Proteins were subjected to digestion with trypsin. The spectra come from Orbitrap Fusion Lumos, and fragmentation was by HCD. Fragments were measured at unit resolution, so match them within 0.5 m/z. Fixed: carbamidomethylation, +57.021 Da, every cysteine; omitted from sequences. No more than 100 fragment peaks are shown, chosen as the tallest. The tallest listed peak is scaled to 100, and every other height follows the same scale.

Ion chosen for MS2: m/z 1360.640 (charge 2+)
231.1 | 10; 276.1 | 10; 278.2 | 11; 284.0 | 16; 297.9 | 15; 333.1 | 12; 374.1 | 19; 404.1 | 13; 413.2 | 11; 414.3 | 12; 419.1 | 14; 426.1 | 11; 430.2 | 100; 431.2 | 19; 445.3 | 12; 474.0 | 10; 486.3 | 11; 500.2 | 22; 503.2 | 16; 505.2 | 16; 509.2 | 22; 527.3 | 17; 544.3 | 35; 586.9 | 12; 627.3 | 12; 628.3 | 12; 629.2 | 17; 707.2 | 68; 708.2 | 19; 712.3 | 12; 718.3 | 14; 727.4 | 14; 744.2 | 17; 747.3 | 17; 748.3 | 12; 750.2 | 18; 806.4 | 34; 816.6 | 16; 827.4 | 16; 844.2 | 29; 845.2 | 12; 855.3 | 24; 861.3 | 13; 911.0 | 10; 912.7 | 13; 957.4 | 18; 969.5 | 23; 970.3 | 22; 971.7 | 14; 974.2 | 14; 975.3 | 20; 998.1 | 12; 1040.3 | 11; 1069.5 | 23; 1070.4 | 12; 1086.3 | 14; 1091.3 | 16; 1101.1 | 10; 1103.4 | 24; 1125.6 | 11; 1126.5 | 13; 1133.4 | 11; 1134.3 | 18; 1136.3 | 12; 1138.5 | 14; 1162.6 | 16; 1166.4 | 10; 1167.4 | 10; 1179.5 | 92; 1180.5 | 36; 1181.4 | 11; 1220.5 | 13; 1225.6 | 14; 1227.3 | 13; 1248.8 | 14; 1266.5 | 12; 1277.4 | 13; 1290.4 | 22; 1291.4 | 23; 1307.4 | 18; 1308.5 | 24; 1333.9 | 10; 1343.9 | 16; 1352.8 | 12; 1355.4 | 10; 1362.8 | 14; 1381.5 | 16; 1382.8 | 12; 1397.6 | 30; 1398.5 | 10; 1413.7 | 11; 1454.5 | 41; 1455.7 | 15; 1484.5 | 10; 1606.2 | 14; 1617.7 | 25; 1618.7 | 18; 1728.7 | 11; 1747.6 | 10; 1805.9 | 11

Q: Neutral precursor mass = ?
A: 2719.265 Da, found by subtracting 1.00728 from the m/z and multiplying the difference by 2.

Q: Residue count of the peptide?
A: 22 amino acid residues.

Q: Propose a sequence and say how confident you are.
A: TENCIENLEYFQPIYVYNPGEK, fairly high, 90%

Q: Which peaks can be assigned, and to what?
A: 430.2 y4, 1179.5 y10, 707.2 y6, 1454.5 y12, 1180.5 y10 13C, 544.3 y5, 806.4 y7, 844.2 b7-NH3, 1617.7 y13, 1103.4 b9, 969.5 y8, 431.2 y4 13C, 708.2 y6 13C, 1307.4 y11, 957.4 b8-NH3, 1618.7 y13 13C, 747.3 b6, 505.2 b4, 1162.6 y10-NH3, 1455.7 y12 13C, 1086.3 b9-NH3, 974.2 b8, 861.3 b7, 845.2 b7-NH3 13C, 1266.5 b10, 333.1 y3, 1413.7 b11, 413.2 y4-NH3, 231.1 b2, 276.1 y2

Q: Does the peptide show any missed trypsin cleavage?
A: No site was missed.

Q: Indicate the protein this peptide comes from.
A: Ecto-ADP-ribosyltransferase 3 (ART3, Q13508), residues 264 to 285.

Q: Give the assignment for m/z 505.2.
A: Identity of m/z 505.2: b4 - the first 4 residues (TENC), charge 1+.